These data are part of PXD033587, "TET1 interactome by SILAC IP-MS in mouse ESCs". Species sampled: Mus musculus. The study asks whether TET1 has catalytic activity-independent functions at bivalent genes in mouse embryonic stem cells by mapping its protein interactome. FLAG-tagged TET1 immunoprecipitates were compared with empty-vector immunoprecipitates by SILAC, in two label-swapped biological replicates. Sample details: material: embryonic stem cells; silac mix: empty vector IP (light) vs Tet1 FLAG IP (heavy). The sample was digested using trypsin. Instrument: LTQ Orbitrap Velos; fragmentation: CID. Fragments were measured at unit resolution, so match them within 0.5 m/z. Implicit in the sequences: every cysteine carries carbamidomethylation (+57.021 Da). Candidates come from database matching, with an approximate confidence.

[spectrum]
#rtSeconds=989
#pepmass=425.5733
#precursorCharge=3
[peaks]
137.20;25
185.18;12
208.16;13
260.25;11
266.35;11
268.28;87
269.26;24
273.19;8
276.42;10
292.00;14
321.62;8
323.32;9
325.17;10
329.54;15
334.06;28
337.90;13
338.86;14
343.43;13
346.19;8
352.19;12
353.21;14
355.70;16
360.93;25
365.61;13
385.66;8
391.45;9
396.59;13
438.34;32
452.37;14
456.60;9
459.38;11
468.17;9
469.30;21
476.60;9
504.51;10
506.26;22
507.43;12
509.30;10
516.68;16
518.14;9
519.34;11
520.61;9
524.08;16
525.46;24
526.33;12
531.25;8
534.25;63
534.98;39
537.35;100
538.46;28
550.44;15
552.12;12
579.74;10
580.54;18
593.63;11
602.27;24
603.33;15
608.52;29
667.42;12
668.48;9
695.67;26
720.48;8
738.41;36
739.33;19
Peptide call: no peptide assigned